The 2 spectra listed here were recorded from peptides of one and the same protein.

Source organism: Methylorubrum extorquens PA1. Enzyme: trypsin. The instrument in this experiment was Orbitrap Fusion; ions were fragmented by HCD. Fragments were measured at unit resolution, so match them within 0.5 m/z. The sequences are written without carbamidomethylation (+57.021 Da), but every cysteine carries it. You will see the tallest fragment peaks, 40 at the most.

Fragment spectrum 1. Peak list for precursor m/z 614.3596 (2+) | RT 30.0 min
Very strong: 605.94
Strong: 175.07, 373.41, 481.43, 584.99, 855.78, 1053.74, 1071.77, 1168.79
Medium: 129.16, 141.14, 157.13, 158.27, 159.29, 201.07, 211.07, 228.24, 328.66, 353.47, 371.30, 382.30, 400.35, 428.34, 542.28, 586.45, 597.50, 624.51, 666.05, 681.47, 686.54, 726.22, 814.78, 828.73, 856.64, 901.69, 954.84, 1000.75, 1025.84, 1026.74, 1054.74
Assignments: a1 = 129.16, y1 = 175.07, b2 = 228.24, y3 = 373.41, b8 2+ = 428.34, y5-H2O = 597.50, y6 = 686.54, y7 = 814.78, y8 = 901.69, y9 = 1000.75, a10 = 1025.84, b10 = 1053.74, y10 = 1071.77
Likeliest peptide: RAVSQAIEVVR
Match probability: 0.99

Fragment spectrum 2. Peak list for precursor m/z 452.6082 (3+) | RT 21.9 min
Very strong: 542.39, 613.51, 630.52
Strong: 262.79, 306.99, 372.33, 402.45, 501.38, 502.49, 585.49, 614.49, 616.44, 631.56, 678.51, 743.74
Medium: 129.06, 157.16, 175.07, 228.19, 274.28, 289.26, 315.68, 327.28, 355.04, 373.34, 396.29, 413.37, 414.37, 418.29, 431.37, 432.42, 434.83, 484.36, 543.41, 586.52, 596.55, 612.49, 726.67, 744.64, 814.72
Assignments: b2 = 228.19, b3 = 327.28, b7-H2O 2+ = 355.04, y6 2+ = 372.33, b4-H2O = 396.29, y3 = 402.45, y4 = 501.38, b5 = 542.39, b5 M+1 = 543.41, b11-H2O 2+ or b6-NH3 = 596.55, y5-H2O = 612.49, b6 = 613.51, b6 M+1 = 614.49, y5 = 630.52, y5 M+1 = 631.56, b7 = 726.67, y6 = 743.74, y6 M+1 = 744.64, y7 = 814.72
Likeliest peptide: RAVSQAIEVVRK
Match probability: 0.99

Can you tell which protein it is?
Protein translocase subunit SecD (secD, A0A1S1P3C0).

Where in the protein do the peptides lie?
RAVSQAIEVVR (168-178), RAVSQAIEVVRK (168-179).

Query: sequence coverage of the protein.
12 of 532 amino acid residues (2%).